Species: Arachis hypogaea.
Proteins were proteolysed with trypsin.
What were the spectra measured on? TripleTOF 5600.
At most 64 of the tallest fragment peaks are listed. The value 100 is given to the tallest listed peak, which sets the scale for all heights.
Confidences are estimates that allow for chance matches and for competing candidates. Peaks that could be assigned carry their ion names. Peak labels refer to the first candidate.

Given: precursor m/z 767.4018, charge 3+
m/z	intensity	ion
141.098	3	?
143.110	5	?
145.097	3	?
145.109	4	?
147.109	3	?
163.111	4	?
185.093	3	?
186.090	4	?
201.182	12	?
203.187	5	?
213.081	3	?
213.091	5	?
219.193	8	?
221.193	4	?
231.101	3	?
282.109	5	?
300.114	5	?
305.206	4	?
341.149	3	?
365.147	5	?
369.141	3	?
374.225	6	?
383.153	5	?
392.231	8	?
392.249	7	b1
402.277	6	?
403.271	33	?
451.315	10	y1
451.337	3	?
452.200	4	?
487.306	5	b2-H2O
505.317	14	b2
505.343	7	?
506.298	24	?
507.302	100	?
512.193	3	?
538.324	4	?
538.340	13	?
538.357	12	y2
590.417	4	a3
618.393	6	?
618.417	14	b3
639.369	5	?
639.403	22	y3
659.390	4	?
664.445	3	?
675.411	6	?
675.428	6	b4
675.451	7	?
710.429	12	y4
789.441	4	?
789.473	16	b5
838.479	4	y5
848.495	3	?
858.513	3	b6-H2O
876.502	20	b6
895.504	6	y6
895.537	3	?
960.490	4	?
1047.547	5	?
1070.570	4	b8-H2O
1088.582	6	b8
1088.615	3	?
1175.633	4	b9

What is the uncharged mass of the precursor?
2299.184 Da, i.e. (m/z − 1.00728) × 3.

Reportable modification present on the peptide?
Yes. To report: an iTRAQ 8-plex tag on the N-terminus and an iTRAQ 8-plex tag on K17.

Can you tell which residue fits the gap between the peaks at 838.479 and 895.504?
They sit 57.025 apart, and that matches glycine (G) (residue mass 57.021).

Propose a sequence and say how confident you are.
(itraq8)-SLLGNSPDSTEGQATSK(itraq8)
Probability correct: 99%

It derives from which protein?
Cleft lip and palate transmembrane protein (Ahy_B08g089096, A0A444XXJ6), residues 170 to 186.